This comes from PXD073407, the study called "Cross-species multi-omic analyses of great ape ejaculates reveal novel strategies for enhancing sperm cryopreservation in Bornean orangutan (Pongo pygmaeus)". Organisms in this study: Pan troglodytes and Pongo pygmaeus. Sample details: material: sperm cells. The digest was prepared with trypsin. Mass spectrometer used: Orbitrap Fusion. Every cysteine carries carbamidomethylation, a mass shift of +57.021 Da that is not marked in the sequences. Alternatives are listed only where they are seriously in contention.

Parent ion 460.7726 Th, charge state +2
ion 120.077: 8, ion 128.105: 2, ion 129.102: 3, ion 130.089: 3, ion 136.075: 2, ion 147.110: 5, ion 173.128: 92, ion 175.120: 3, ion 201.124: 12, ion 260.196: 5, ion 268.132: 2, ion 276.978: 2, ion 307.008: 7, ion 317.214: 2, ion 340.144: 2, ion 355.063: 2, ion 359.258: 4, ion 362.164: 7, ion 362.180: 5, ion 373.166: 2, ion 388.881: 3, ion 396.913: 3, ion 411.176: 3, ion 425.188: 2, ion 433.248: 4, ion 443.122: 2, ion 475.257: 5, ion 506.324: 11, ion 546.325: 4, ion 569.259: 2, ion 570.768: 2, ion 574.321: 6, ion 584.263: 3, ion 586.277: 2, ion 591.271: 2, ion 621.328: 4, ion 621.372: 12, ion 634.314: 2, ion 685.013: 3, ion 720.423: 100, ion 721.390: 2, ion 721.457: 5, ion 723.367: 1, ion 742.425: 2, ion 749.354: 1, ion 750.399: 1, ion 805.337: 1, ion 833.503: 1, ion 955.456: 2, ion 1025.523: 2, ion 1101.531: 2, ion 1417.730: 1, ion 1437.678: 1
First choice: SIVDFVLK 99%
PTMs: none
Formula: C44H73N9O12
Precursor mass error: -7.8 ppm
Share of listed intensity explained: 69%
Backbone bonds with an ion: 7 of 7
Neutral mass: 919.531 Da
Assigned peaks: immonium F at 120.077, y1-H2O at 129.102, y1-NH3 at 130.089, y1 at 147.110, a2 at 173.128, b2 at 201.124, y2 at 260.196, y3 at 359.258, y4 at 506.324, y5 at 621.372, y6 at 720.423, y7 at 833.503